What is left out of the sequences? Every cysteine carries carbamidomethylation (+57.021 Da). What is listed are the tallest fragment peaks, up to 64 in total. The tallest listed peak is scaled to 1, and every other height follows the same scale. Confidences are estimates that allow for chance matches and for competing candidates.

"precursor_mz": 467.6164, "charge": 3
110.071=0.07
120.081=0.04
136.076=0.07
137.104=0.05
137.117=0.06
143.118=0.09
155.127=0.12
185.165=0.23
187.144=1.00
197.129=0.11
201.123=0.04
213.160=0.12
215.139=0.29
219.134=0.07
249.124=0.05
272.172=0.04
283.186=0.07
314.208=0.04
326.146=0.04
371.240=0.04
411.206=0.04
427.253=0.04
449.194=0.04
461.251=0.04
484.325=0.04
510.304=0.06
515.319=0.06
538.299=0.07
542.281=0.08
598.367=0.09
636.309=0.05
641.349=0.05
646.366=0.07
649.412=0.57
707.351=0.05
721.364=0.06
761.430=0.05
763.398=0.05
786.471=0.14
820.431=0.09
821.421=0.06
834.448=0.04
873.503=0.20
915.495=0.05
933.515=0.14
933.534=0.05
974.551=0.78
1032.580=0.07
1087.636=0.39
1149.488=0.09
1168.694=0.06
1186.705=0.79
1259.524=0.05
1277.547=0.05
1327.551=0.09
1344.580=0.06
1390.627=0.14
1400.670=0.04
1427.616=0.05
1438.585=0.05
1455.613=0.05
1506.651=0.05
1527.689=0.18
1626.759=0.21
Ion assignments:
- y1 +K[+8.0142], 155.127
- y6, 649.412
- y7 +H, 786.471
- y8 +S, 873.503
- y9 +T, 974.551
- y10 +I, 1087.636
- y11 +V, 1186.705
- b2 +TI, 215.139
- b3 +V, 314.208
- y1-H2O, 137.117
- y11-H2O, 1168.694
- b2-H2O, 197.129
- a2, 187.144
- internal-IV-CO, 185.165
- internal-IV, 213.160
- internal-TSH, 326.146
- Imm-H, 110.071
Interpretation: TIVITSHPGQIVK[+8.0142] - firm
Modified residues: a heavy SILAC label on K13
Calculated monoisotopic mass: 1399.8278 Da
Precursor error: -0.3 ppm
Backbone bonds with an ion: 7 of 12
Neutral mass: 1399.827 Da

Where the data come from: Derived from Homo sapiens. Experimental condition: strain: Jurkat T cells with heavy-labelled Raji B cells; material: PD-1-OST affinity-purified complexes from cell lysate; extract: Strep-Tactin affinity purification. The digesting enzyme was trypsin. Instrument for these spectra: Orbitrap Fusion Lumos. The peak lists were processed by MaxQuant, which moves fragments of known charge to their 1+ m/z.